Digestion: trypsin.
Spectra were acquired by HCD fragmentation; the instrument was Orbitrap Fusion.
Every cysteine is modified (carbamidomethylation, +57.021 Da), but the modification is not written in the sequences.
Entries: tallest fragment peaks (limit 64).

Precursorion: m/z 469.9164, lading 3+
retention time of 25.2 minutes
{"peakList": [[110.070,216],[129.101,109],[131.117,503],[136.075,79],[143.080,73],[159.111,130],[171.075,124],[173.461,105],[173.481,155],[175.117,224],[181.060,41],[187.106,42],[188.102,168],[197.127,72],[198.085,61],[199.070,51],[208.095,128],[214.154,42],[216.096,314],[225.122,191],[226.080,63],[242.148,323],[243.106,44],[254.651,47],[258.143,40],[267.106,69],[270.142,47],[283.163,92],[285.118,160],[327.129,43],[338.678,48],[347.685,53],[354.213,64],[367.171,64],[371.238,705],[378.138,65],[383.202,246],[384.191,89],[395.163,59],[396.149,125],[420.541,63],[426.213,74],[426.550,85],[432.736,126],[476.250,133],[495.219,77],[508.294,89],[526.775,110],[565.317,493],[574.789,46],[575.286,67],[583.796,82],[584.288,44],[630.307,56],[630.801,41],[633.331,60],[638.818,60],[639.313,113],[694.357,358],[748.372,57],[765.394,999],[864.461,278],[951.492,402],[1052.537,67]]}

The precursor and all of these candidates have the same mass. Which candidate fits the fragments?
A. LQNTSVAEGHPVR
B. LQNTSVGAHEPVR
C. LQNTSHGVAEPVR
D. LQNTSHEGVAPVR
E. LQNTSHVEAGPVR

LQNTSVAEGHPVR, choice A. b and y ions matched to peaks: 18 for A, 12 for B, 10 for C, 10 for D and 10 for E.

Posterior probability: 0.99
Peaks accounted for:
* 110.070 = H immonium
* 159.111 = int. SV-CO
* 175.117 = y1
* 187.106 = int. SV
* 188.102 = int. NT-CO
* 197.127 = int. PV
* 198.085 = int. NT-H2O
* 214.154 = a2
* 216.096 = int. NT
* 225.122 = b2-NH3
* 242.148 = b2
* 243.106 = int. QN
* 254.651 = y4 2+
* 258.143 = int. SVA
* 283.163 = y5 2+
* 338.678 = y6-H2O 2+
* 347.685 = y6 2+
* 354.213 = y3-NH3
* 371.238 = y3
* 383.202 = y7 2+
* 395.163 = int. AEGH
* 432.736 = y8 2+
* 476.250 = y9 2+
* 508.294 = y4
* 526.775 = y10 2+
* 565.317 = y5
* 574.789 = y11-H2O 2+
* 575.286 = y11-NH3 2+
* 583.796 = y11 2+
* 638.818 = y12-H2O 2+
* 639.313 = y12-NH3 2+
* 694.357 = y6
* 748.372 = y7-NH3
* 765.394 = y7
* 864.461 = y8
* 951.492 = y9
* 1052.537 = y10